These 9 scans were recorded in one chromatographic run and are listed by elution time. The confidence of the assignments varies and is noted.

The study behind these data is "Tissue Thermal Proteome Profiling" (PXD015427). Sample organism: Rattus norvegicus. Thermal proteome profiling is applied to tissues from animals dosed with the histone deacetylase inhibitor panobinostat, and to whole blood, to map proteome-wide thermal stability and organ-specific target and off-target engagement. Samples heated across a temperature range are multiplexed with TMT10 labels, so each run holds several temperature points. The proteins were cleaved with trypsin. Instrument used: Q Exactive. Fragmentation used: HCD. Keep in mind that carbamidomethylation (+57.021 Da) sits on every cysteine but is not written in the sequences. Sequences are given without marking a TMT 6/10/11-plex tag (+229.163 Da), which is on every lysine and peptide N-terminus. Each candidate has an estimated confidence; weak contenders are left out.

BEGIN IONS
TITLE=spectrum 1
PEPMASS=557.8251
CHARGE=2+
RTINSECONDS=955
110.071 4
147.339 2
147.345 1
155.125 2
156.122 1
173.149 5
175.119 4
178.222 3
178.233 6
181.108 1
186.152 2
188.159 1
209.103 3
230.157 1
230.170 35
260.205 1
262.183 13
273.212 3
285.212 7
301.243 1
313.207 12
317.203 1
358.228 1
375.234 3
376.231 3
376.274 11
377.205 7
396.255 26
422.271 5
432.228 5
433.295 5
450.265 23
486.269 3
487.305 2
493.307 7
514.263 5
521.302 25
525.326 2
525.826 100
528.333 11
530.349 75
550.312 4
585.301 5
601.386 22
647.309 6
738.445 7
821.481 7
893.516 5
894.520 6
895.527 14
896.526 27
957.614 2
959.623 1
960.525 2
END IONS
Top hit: no reliable match

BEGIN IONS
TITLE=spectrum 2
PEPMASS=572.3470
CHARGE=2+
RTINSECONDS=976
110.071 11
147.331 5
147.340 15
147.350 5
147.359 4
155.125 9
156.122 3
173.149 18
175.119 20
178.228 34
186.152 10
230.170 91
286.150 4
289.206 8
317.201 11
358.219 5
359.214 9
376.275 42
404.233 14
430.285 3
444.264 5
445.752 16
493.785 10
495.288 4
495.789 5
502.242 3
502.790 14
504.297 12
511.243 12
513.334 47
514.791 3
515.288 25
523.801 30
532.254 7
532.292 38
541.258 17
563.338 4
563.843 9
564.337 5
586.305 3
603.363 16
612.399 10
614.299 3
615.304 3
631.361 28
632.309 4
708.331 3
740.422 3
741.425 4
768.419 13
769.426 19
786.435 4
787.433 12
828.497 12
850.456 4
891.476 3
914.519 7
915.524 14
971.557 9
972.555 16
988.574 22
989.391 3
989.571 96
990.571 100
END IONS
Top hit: SIGSGHK [35%]
Explained peaks: 110.071 -> immonium H, 230.170 -> whole tag, 289.206 -> a1, 317.201 -> b1, 376.275 -> y1, 430.285 -> b2, 513.334 -> y2, 563.338 -> precursor-H2O++, 603.363 -> a5, 631.361 -> b5, 740.422 -> a6, 768.419 -> b6

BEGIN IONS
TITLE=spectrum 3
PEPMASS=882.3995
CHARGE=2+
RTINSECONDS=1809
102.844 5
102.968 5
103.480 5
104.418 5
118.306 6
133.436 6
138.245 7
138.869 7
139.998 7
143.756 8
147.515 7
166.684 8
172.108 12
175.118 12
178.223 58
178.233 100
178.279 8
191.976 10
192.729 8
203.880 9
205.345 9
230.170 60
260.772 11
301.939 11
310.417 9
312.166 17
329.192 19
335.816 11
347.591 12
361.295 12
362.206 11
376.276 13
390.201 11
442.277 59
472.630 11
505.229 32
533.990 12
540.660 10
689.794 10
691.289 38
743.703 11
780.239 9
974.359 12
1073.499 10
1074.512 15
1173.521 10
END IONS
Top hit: CDADINECDIPGR [90%]
Elemental formula: C67[13C]4H115N20[15N]O27S2
Precursor mass error: +1.5 ppm
Protein match: Neurogenic locus notch homolog protein 2 (Notch2, Q9QW30)
Location: 179-191
Stretches of unproven order: A3-D4, I5-D9, P11-G12
Explained peaks: 175.118 -> y1, 230.170 -> whole tag, 312.166 -> y3-NH3, 329.192 -> y3, 362.206 -> a1, 390.201 -> b1, 442.277 -> y4, 505.229 -> b2, 691.289 -> b4, 1073.499 -> y9

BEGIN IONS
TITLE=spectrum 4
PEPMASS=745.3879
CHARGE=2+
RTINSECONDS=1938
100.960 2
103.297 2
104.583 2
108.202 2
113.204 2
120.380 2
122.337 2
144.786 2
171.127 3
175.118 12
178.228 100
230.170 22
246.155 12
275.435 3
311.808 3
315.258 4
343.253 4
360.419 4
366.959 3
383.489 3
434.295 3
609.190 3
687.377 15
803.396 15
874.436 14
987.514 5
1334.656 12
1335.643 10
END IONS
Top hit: LEESDALQEAR [90%]
Elemental formula: C59[13C]4H105N16[15N]O24
Precursor mass error: -0.7 ppm
Protein match: Mitochondrial import inner membrane translocase subunit TIM44 (Timm44, O35094)
Location: 92-102
Stretches of unproven order: E2-D5, Q8-E9
Explained peaks: 175.118 -> y1, 230.170 -> whole tag, 246.155 -> y2, 315.258 -> a1, 343.253 -> b1, 687.377 -> y6, 803.396 -> b5, 874.436 -> b6, 987.514 -> b7

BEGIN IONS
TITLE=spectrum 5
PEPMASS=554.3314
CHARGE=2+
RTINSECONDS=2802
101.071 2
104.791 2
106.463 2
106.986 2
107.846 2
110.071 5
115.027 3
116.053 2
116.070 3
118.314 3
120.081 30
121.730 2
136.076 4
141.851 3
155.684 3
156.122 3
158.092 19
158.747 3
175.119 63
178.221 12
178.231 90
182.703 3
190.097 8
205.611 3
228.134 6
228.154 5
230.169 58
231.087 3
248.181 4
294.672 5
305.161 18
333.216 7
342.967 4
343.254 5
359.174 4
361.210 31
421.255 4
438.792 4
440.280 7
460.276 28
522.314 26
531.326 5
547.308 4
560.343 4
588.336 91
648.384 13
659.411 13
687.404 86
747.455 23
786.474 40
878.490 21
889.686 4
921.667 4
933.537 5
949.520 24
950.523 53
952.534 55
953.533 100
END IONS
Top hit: MVQVVFR [75%]
Explained peaks: 101.071 -> immonium Q, 120.081 -> immonium F, 158.092 -> y1-NH3, 175.119 -> y1, 228.134 -> int VQ, 230.169 -> whole tag, 305.161 -> y2-NH3, 333.216 -> a1, 361.210 -> b1, 421.255 -> y3, 460.276 -> b2, 560.343 -> a3, 588.336 -> b3, 648.384 -> y5, 659.411 -> a4, 687.404 -> b4, 747.455 -> y6, 786.474 -> b5, 933.537 -> b6

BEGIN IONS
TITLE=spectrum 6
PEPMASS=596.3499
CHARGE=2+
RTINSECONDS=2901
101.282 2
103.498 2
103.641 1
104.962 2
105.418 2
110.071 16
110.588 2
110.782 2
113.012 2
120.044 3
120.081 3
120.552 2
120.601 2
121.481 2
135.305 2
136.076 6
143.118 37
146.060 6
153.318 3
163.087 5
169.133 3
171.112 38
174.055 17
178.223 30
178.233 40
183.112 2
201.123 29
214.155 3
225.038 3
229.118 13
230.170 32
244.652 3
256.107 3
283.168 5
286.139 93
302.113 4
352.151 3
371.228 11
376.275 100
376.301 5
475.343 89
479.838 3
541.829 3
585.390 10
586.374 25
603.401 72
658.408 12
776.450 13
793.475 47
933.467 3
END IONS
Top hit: no confident match

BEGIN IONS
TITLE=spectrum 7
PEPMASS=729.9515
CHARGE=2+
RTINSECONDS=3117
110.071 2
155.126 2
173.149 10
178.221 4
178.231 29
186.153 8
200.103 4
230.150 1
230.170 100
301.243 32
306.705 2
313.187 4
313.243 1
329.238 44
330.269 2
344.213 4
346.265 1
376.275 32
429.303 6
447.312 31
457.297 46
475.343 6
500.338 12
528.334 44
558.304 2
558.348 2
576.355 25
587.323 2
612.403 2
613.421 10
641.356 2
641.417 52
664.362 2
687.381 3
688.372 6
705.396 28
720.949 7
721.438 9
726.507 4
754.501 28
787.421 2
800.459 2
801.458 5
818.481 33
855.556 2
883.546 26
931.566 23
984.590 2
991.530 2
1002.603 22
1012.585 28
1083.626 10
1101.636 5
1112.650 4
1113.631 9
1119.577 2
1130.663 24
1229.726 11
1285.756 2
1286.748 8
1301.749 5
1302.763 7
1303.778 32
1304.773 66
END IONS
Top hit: VQALLEEAK [99%]
Elemental formula: C60[13C]8H117N13[15N]2O19
Precursor mass error: +1.7 ppm
Protein match: Cysteine--tRNA ligase, cytoplasmic (Cars, B2RYA5)
Location: 183-191
Stretches of unproven order: none
Explained peaks: 200.103 -> int QA, 230.170 -> whole tag, 301.243 -> a1, 313.187 -> int QAL, 329.238 -> b1, 376.275 -> y1, 429.303 -> a2, 447.312 -> y2, 457.297 -> b2, 500.338 -> a3, 528.334 -> b3, 558.348 -> y3-H2O, 576.355 -> y3, 613.421 -> a4, 641.417 -> b4, 687.381 -> y4-H2O, 688.372 -> y4-NH3, 705.396 -> y4, 720.949 -> precursor-H2O++, 721.438 -> precursor-NH3++, 726.507 -> a5, 754.501 -> b5, 801.458 -> y5-NH3, 818.481 -> y5, 883.546 -> b6, 931.566 -> y6, 984.590 -> y7-H2O, 1002.603 -> y7, 1012.585 -> b7, 1083.626 -> b8, 1112.650 -> y8-H2O, 1113.631 -> y8-NH3, 1130.663 -> y8

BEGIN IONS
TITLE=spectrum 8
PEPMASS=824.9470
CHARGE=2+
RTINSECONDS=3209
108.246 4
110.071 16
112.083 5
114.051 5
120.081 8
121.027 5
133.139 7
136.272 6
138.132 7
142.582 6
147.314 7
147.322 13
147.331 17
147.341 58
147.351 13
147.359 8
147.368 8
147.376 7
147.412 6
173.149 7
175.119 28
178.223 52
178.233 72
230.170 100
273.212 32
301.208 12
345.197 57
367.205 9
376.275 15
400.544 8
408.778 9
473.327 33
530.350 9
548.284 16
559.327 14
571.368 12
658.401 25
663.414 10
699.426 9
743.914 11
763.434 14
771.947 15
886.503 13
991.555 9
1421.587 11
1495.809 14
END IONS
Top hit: unknown

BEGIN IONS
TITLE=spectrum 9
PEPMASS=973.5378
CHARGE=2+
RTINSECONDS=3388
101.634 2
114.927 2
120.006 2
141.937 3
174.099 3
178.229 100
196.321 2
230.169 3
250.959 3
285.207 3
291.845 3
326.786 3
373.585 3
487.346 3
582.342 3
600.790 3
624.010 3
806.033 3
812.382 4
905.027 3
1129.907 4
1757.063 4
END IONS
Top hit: none found